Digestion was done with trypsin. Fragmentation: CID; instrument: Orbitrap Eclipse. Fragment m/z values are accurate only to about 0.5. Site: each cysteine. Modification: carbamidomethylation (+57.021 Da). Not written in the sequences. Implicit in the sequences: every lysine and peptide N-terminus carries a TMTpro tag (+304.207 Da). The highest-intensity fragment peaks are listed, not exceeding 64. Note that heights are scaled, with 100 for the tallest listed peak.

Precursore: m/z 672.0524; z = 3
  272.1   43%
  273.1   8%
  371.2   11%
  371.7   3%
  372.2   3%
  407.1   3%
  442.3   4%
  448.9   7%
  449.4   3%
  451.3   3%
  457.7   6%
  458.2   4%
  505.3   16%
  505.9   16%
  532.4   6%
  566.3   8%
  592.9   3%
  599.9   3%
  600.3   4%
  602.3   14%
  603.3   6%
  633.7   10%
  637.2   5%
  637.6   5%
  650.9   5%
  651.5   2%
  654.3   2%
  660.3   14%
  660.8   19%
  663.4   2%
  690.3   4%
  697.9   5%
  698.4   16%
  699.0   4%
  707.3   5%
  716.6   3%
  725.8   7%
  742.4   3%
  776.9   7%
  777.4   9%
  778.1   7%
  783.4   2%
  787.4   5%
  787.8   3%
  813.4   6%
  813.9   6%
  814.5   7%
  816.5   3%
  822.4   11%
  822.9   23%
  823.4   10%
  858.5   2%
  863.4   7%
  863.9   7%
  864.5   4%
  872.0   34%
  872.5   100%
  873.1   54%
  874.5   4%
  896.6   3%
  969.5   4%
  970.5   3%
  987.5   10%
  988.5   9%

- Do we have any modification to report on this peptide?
  No, there is none to report.

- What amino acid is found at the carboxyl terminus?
  Residue: arginine (R).

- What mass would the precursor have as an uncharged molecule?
  By the relation M = (m/z − 1.00728) × 3, M is 2013.135 Da.

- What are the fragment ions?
  272.1 (y2 +PR); 371.2 (y3 +V); 442.3 (y4 +A); 602.3 (y5 +C); 816.5 (y7 +TL); 987.5 (y9 +NG); 532.4 (b2 +VQ); 742.4 (b4 +PL); 599.9 (b9^2); 822.9 (b13^2); 872.5 (b14^2 +V); 896.6 (b6-18); 603.3 (y5+i)

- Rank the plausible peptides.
  1. VQPLATLNGTLCAVPR (0.99)

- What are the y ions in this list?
  y2, y3, y4, y5, y7 and y9.

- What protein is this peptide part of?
  Serine--tRNA ligase (serS, A0A291QC04), residues 373 to 388.